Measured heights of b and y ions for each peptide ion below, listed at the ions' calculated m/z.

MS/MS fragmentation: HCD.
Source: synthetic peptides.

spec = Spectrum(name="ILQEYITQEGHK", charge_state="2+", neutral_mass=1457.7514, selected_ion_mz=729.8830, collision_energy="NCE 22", masses=[147.113,227.175,284.172,341.193,355.234,470.236,484.277,552.770,598.294,616.799,647.340,656.830,673.341,699.342,760.424,812.426,861.472,975.489,1104.532,1118.573,1175.594,1232.591,1312.653], heights=[6,22,4,10,25,10,20,1,12,100,20,2,33,47,15,33,4,31,32,3,2,19,4], assignment=["y1","b2","y2","y3","b3","y4","b4","y9++","y5","y10++","b5","b11++","y11++","y6","b6","y7","b7","y8","y9","b9","b10","y10","b11"])

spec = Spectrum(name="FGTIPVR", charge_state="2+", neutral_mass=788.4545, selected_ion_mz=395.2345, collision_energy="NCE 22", masses=[175.119,205.097,293.190,306.145,371.240,419.229,484.324,585.372,642.393], heights=[4,20,2,19,100,2,19,35,45], assignment=["y1","b2","y5++","b3","y3","b4","y4","y5","y6"])

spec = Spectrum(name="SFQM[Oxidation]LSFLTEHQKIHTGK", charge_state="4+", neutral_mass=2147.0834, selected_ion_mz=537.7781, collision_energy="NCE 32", masses=[147.113,204.134,235.108,305.182,363.166,393.547,431.242,442.241,474.772,509.276,510.202,539.294,555.325,589.817,623.286,646.359,683.420,719.894,763.410,819.952,948.537,1178.628], heights=[22,9,38,35,18,8,9,21,37,4,27,15,6,100,7,92,18,99,89,37,15,6], assignment=["y1","y2","b2","y3","b3","y10+++","y11+++","y4","y8++","y13+++","b4","y9++","y5","y10++","b5","y11++","y6","y12++","y13++","y14++","y8","y10"])

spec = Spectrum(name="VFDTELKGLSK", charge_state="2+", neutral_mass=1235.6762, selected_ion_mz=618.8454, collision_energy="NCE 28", masses=[147.113,234.145,247.144,362.171,404.250,438.263,463.219,495.777,532.345,569.311,592.261,645.429,705.345,774.472,875.520,890.462,990.547,1003.546,1090.578,1137.615], heights=[19,12,26,14,15,10,5,31,13,71,3,19,2,15,33,2,100,4,12,19], assignment=["y1","y2","b2","b3","y4","y8++","b4","y9++","y5","y10++","b5","y6","b6","y7","y8","b8","y9","b9","b10","y10"])

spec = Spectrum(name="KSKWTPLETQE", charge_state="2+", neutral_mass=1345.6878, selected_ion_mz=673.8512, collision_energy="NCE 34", masses=[148.060,216.134,276.119,316.182,344.229,364.708,377.167,421.250,485.771,506.209,530.309,536.295,600.325,631.356,716.346,728.409,817.394,841.493,970.536,1071.583,1199.642,1218.600], heights=[81,51,84,5,51,9,56,19,33,7,30,30,23,100,49,5,9,33,51,30,5,14], assignment=["y1","b2","y2","b5++","b3","b6++","y3","b7++","b8++","y4","b4","b9++","b10++","b5","y6","b6","y7","b7","b8","b9","b10","y10"])

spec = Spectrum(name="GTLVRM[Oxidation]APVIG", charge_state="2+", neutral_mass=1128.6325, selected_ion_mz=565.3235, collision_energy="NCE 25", masses=[189.123,272.160,373.205,385.245,421.731,429.747,471.266,527.807,603.317,674.365,745.403,759.418,858.487,941.524], heights=[42,1,5,10,34,1,57,35,3,1,26,4,5,100], assignment=["y2","b3","b7++","y4","b8++","y8++","b9++","b10++","y6","b6","b7","y7","y8","b9"])

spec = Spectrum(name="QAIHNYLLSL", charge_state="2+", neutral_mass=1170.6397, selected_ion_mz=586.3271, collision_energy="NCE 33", masses=[110.071,132.102,219.134,364.180,420.722,450.246,564.289,727.352,840.436,953.520], heights=[7,38,100,35,8,10,14,58,72,30], assignment=["immonium H","y1","y2","b6++","b7++","b4","b5","b6","b7","b8"])